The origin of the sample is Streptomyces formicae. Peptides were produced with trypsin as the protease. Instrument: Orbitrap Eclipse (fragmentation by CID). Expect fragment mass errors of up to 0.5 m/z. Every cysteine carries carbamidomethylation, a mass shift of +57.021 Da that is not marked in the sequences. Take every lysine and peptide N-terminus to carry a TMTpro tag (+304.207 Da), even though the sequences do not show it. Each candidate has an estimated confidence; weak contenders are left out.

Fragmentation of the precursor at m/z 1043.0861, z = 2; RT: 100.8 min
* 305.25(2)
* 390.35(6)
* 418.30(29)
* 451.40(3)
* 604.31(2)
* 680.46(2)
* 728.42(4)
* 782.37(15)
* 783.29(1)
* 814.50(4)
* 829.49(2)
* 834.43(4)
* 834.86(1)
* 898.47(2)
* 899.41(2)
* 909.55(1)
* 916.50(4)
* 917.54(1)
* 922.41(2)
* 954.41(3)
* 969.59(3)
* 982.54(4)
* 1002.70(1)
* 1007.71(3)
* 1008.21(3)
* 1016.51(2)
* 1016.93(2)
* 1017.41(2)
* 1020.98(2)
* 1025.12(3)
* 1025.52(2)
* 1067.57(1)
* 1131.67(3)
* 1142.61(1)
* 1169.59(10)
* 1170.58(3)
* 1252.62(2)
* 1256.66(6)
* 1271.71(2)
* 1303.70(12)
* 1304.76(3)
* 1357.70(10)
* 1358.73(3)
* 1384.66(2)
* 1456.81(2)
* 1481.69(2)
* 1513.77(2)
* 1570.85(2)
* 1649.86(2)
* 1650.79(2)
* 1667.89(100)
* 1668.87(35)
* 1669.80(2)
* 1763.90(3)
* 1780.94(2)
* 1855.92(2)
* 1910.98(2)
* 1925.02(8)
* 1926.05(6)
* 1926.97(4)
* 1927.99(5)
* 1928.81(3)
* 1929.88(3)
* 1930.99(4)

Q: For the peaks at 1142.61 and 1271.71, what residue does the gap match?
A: The step is 129.10; glutamate (E) has residue mass 129.04 and matches it.

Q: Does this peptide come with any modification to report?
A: Nope.

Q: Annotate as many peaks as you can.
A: y6 = 814.50, y9 +PEE = 1169.59, y10 +S = 1256.66, y11 +T = 1357.70, y15 = 1667.89, y15++ = 834.43, b1 +L = 418.30, b5 = 728.42, b6 +T = 829.49, b7 +S = 916.50, b9 +PE = 1142.61, b10 +E = 1271.71, b11 +L = 1384.66, b15 = 1910.98, y15-H2O = 1649.86, b14-NH3 = 1780.94, a1 = 390.35, b7 iso1 = 917.54, y9 iso1 = 1170.58, y11 iso1 = 1358.73, y15 iso1 = 1668.87

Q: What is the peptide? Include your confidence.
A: LPGGVTSPEELWQVLR (prob. 0.99)

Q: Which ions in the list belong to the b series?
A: b1, b5, b6, b7, b9, b10, b11 and b15.

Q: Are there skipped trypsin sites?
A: No, none.

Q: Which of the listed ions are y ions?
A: y6, y9, y10, y11 and y15.